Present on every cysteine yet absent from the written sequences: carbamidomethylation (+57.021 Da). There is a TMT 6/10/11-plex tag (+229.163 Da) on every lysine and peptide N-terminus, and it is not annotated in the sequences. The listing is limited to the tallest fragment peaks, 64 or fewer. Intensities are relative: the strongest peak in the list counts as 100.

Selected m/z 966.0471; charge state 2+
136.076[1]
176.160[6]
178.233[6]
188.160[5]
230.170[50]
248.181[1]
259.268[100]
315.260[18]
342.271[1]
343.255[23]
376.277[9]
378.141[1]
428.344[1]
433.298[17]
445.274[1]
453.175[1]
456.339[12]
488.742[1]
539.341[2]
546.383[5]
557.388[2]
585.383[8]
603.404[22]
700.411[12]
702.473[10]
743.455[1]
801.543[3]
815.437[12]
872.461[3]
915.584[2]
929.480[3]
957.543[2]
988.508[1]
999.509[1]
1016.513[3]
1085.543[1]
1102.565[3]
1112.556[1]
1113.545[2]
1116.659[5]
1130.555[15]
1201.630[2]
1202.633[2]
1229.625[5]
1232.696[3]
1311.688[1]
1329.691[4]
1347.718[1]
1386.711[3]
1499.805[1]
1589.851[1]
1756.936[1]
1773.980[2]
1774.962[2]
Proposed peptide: IIEDDGGSNVVGLGK
Posterior probability: 0.99
Runners-up: nothing close
Calculated monoisotopic mass: 1930.0777 Da; Mass error: +1.0 ppm; Matched intensity: 63%; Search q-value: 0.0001; Source protein: Transcription elongation factor GreA (greA, P80240); Protein positions: 77-91; Species: Bacillus subtilis; Residues whose order the peaks leave open: none
Identified fragments: tag ion = 230.17 | a1 = 315.26 | b1 = 343.26 | y1 = 376.28 | a2 = 428.34 | y2 = 433.30 | b2 = 456.34 | y3 = 546.38 | a3 = 557.39 | b3 = 585.38 | y4 = 603.40 | b4 = 700.41 | y5 = 702.47 | y6 = 801.54 | b5 = 815.44 | b6 = 872.46 | y7 = 915.58 | b7 = 929.48 | parent-NH3++ = 957.54 | b8 = 1016.51 | a9 = 1102.57 | b9-H2O = 1112.56 | y10 = 1116.66 | b9 = 1130.56 | a10 = 1201.63 | a10 M+1 = 1202.63 | b10 = 1229.63 | y12-NH3 = 1329.69

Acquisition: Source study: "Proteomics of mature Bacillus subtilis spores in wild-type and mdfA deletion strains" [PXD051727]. Source organism: Bacillus subtilis PY79. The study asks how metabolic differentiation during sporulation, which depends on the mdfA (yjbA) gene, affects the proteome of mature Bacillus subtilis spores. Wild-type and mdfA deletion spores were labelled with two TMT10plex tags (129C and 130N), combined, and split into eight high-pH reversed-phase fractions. Recorded for this sample: strain: PY79; material: mature spores; extract: high pH reversed-phase peptide fraction; fraction: 3. The protein sample was treated with trypsin for digestion. Instrument used: Orbitrap Fusion.